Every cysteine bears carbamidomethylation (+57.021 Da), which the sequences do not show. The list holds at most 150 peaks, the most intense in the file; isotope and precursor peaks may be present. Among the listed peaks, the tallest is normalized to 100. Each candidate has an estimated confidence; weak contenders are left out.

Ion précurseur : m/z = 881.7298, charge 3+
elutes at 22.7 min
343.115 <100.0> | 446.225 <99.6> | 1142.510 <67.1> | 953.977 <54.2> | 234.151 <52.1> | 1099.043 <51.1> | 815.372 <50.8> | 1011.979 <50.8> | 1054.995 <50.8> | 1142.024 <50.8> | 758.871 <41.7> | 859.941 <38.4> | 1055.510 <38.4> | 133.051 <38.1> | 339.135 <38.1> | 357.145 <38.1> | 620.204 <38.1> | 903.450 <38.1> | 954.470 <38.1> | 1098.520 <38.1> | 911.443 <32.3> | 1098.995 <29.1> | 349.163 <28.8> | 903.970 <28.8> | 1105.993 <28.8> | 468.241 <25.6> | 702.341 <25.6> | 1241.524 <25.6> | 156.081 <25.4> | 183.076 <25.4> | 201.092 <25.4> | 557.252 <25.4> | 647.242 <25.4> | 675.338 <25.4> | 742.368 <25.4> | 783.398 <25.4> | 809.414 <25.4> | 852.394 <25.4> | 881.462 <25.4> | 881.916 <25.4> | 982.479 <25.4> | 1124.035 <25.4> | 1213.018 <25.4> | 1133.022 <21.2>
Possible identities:
1) EACSSSDTSTTITVYEHVTQPDSK | 99%
Mass error: +0.8 ppm | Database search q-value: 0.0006 | Observed mass: 2642.168 Da
Interpreted peaks:
b2-H2O 183.08
y4 446.23
y5-NH3 557.25
y6 675.34
y12++ 702.34
y13++ 758.87
y14++ 809.41
y15++ 859.94
y16++ 903.45
y8 911.44
y17++ 953.98
y17++ iso1 954.47
y19++ 1055.00
y20++ 1098.52
y21-H2O++ 1133.02
y21++ 1142.02

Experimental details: The sample under study is from Opisthorchis viverrini. The sample: material: extracellular vesicles pelleting at 15,000 g (microvesicles); extract: EV cargo (luminal) proteins. Digestion enzyme: trypsin. These spectra were measured on TripleTOF 6600.